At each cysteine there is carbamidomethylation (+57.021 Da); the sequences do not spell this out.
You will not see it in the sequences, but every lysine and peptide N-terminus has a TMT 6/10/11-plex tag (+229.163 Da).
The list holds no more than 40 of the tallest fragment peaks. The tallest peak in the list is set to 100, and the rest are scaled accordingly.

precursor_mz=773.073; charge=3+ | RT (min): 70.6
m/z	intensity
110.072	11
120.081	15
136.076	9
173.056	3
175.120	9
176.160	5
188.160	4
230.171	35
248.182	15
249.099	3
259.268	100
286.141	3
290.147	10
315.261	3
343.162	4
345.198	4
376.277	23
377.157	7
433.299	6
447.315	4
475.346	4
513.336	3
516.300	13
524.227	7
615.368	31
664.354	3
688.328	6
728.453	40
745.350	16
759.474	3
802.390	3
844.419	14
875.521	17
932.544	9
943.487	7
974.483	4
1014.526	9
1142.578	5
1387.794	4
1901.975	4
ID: NTAVLFGDGAGAAVVGPVSDDR (confident)
Modified residues: only the fixed ones; Share of listed intensity explained: 50%; Backbone bonds with an ion: 13 of 21; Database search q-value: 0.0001; Source protein: Beta-ketoacyl-[acyl-carrier-protein] synthase III 1 (fabHA, O34746); Organism: Bacillus subtilis; Order not shown by the fragments: N1-A3, D8-A10, G11-A12, P17-D20
Labelled peaks:
y1 175.120
y2 290.147
y6 688.328
y7 745.350
y8 844.419
y9 943.487
y10 1014.526
y12 1142.578
b3 516.300
b4 615.368
b5 728.453
b6 875.521
b7 932.544
internal GD 173.056
imm. F 120.081
intact tag 230.171

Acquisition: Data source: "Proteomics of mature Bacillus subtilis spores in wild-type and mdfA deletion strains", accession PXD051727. Sample source (organism): Bacillus subtilis PY79. Recorded for this sample: strain: PY79; material: mature spores; extract: high pH reversed-phase peptide fraction; fraction: 4. Peptides were generated by digestion with trypsin. Source instrument: Orbitrap Fusion.